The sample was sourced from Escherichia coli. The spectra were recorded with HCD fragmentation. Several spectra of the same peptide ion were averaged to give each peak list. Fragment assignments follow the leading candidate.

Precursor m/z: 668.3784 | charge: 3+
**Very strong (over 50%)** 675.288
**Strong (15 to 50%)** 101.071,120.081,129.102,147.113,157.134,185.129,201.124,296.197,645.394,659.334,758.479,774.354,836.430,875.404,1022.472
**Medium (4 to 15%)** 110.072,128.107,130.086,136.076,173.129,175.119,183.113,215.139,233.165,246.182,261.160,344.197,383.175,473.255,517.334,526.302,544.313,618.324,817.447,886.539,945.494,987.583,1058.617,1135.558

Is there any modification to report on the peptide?
Yes, the peptide bears oxidation on M3.

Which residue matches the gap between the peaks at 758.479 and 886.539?
The gap amounts to 128.060; the matching residue is glutamine (Q) at residue mass 128.059.

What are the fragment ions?
147.113 y1
246.182 y2
517.334 y5
645.394 y6
758.479 y7
886.539 y8
987.583 y9
1058.617 y10
817.447 b7
945.494 b8
473.255 b8 2+
129.102 y1-H2O
130.086 y1-NH3
101.071 immonium Q

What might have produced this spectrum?
1) LKM[Oxidation]LDSLQATQLQSAIVK | 0.99

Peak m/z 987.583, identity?
The ion y9 accounts for m/z 987.583: the last 9 residues (TQLQSAIVK), charge 1+.

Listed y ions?
y1, y2, y5, y6, y7, y8, y9 and y10.

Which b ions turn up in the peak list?
b7 and b8.